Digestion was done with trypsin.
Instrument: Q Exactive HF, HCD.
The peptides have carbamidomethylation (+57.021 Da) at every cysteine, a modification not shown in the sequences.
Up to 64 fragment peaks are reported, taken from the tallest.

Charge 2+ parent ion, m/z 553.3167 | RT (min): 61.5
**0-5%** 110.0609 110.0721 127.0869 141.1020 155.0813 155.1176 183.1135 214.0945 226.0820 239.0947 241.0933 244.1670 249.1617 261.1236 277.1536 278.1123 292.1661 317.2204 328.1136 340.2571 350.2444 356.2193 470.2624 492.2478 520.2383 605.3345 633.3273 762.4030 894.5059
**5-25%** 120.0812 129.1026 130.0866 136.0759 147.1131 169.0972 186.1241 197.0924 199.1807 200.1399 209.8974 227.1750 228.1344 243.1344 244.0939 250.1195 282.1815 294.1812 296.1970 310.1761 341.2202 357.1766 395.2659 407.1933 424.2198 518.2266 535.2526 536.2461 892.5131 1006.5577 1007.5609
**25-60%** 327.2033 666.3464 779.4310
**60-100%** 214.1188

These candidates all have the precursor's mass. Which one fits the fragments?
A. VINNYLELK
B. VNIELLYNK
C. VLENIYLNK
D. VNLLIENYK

Answer D: VNLLIENYK.

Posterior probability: 0.99
Labelled peaks:
m/z 129.1026: y1-H2O
m/z 130.0866: y1-NH3
m/z 136.0759: Y immonium
m/z 147.1131: y1
m/z 186.1241: a2
m/z 197.0924: b2-NH3
m/z 199.1807: int LL-CO
m/z 200.1399: int NL-CO
m/z 214.1188: b2
m/z 226.0820: int EN-H2O
m/z 227.1750: int LL
m/z 228.1344: int NL
m/z 243.1344: int IE
m/z 244.0939: int EN
m/z 250.1195: int NY-CO
m/z 278.1123: int NY
m/z 292.1661: y2-H2O
m/z 310.1761: y2
m/z 327.2033: b3
m/z 340.2571: int LLI
m/z 341.2202: int NLL
m/z 356.2193: int LIE
m/z 357.1766: int IEN
m/z 407.1933: y3-NH3
m/z 424.2198: y3
m/z 470.2624: int LIEN
m/z 520.2383: int IENY
m/z 535.2526: y4-H2O
m/z 666.3464: y5
m/z 762.4030: y6-NH3
m/z 779.4310: y6
m/z 892.5131: y7
m/z 1006.5577: y8
m/z 1007.5609: y8 M+1